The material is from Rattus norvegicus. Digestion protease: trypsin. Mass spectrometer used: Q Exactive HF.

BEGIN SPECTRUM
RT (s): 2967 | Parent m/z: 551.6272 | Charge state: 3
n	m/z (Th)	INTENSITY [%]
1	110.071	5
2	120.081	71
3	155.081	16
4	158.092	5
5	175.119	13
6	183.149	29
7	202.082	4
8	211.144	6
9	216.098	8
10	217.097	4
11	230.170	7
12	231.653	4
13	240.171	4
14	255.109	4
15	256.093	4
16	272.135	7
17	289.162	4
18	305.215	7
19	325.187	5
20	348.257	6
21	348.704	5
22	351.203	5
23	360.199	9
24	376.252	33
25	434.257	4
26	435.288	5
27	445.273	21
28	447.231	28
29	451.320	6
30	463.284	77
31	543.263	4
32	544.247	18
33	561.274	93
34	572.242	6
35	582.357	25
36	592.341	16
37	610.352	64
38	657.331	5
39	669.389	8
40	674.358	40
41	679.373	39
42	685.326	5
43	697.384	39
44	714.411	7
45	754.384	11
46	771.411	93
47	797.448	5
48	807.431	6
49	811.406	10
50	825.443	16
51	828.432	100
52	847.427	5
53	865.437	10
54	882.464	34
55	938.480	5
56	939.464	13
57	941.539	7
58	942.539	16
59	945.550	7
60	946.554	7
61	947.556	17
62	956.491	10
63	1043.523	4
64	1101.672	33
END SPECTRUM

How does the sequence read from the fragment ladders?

A neutral mass of 1651.860 Da follows from the precursor at m/z 551.6272 with charge 3+.

y ladder, read from the C-terminal end, beginning with water plus a proton (19.018):
y1 175.119: +156.101 = R
y2 289.162: +114.043 = N
y3 360.199: +71.037 = A
y4 447.231: +87.032 = S
y5 561.274: +114.043 = N
y6 674.358: +113.084 = L/I
y7 771.411: +97.053 = P
y8 828.432: +57.021 = G
y9 956.491: +128.059 = Q
y10 1043.523: +87.032 = S
From the last y ion to the intact peptide (MH+): 609.34 = an open gap

Series: b; read from: N-terminus; start: a proton (1.007):
b1 376.252: +375.245 = A with the terminal +304.21
b2 463.284: +87.032 = S
b3 610.352: +147.068 = F
b4 697.384: +87.032 = S
b5 825.443: +128.059 = Q
b6 882.464: +57.021 = G

The match is the peptide (tmtpro)-ASFSQGPINSANR. Its calculated mass is 1651.860 Da. The masses do not tell L from I, so that choice is not read from the ladders.

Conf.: very high, 99%
Assignments: 175.119: y1, 289.162: y2, 360.199: y3, 447.231: y4, 561.274: y5, 674.358: y6, 771.411: y7, 828.432: y8, 956.491: y9, 1043.523: y10, 376.252: b1, 463.284: b2, 610.352: b3, 697.384: b4, 825.443: b5, 882.464: b6, 158.092: y1-NH3, 272.135: y2-NH3, 543.263: y5-H2O, 544.247: y5-NH3, 657.331: y6-NH3, 754.384: y7-NH3, 811.406: y8-NH3, 938.480: y9-H2O, 939.464: y9-NH3, 445.273: b2-H2O, 592.341: b3-H2O, 679.373: b4-H2O, 807.431: b5-H2O, 865.437: b6-NH3, 348.257: a1, 435.288: a2, 582.357: a3, 669.389: a4, 797.448: a5, 155.081: int(GP), 183.149: int(PI-CO), 202.082: int(NS), 211.144: int(PI), 216.098: int(SQ), 325.187: int(PIN), 120.081: immonium F, 305.215: intact tag